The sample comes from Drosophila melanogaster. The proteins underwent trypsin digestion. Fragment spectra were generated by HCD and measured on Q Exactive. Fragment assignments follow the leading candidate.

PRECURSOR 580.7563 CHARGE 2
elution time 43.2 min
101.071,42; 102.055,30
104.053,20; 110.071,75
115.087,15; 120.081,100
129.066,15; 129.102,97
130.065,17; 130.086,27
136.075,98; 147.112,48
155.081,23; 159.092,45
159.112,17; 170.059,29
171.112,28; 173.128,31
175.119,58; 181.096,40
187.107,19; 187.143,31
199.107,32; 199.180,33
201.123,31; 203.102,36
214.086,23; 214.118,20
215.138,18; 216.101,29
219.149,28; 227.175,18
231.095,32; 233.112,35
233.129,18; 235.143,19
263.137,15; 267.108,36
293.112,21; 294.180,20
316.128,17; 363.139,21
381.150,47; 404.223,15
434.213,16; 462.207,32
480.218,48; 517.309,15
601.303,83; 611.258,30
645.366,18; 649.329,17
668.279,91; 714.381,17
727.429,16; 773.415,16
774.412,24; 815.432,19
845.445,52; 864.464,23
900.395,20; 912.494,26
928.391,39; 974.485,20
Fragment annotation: 233.11 is y2 +VD | 267.11 is b2 +EH | 381.15 is b3 +N | 480.22 is b4 +V | 611.26 is b5 +M | 668.28 is b6 +G | 928.39 is b8 +PY | 363.14 is b3-18 | 462.21 is b4-18 | 102.06 is a1 | 900.40 is a8 | 104.05 is imm M | 110.07 is imm H | 136.08 is imm Y
Candidates, best first:
1. EHNVMGPYVD: 0.99
Molecular formula: C50H73N13O17S; Monoisotopic mass: 1159.4968 Da; Error: +1.1 ppm; Intensity explained: 30%; Backbone bonds with an ion: 6 of 9; Neutral mass: 1159.498 Da; Peptide ends: one end was not made by the enzyme; Order taken from the database: E1-H2, P7-Y8, V9-D10